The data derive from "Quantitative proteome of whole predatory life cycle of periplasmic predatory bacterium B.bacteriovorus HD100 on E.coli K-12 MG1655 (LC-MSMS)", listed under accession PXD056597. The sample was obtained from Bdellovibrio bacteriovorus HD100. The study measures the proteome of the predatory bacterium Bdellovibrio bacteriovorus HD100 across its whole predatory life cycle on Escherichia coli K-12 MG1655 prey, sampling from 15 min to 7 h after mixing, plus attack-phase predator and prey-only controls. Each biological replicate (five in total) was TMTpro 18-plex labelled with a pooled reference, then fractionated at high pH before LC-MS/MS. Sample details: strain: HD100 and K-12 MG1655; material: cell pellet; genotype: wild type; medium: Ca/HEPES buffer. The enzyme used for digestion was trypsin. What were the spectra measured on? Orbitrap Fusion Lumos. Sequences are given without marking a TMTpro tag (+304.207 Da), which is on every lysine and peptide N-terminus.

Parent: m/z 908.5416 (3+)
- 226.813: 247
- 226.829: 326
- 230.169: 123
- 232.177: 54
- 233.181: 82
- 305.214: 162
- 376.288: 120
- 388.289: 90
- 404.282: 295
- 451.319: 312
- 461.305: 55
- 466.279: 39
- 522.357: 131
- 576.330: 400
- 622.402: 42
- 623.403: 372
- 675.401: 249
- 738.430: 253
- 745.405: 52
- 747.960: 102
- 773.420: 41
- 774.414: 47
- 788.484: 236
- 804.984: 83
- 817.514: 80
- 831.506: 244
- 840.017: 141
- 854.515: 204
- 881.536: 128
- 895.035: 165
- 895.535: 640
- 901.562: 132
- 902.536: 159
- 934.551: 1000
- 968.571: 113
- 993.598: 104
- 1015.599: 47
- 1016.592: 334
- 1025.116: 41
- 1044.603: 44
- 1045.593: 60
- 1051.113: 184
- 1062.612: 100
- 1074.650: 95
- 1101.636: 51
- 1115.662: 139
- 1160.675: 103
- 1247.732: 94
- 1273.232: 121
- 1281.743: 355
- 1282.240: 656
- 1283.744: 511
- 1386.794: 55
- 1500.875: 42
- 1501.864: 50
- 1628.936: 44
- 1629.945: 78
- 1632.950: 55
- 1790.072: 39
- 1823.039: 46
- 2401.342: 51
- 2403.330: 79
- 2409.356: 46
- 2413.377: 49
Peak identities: 451.319 -> y1; 522.357 -> y2; 623.403 -> y3; 738.430 -> y4; 934.551 -> y6; 1062.612 -> y7; 747.960 -> y8++; 804.984 -> y9++; 854.515 -> y10++; 1823.039 -> y11; 968.571 -> y12++; 1025.116 -> y13++; 1074.650 -> y14++; 1160.675 -> y16++; 404.282 -> b1; 461.305 -> b2; 576.330 -> b3; 675.401 -> b4; 788.484 -> b5; 901.562 -> b6; 1016.592 -> b7; 1115.662 -> b8; 831.506 -> b10++; 1790.072 -> b11; 895.535 -> b11++; 993.598 -> b13++; 1051.113 -> b14++; 1101.636 -> b15++; 1044.603 -> y7-H2O; 1045.593 -> y7-NH3; 376.288 -> a1; 902.536 -> p-H2O+++; 305.214 -> tag ion
Matches:
1. VGDVILDVNKQPVDTAK | confident
Mods: only the fixed ones
Molecular formula: C103[13C]21H210N24[15N]6O36
Calculated monoisotopic mass: 2722.6051 Da
Bond coverage: 15 of 16
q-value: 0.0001
Source protein: Probable periplasmic serine endoprotease DegP-like (algY, Q6MJH7)
Residues: 431-447
Organism: Bdellovibrio bacteriovorus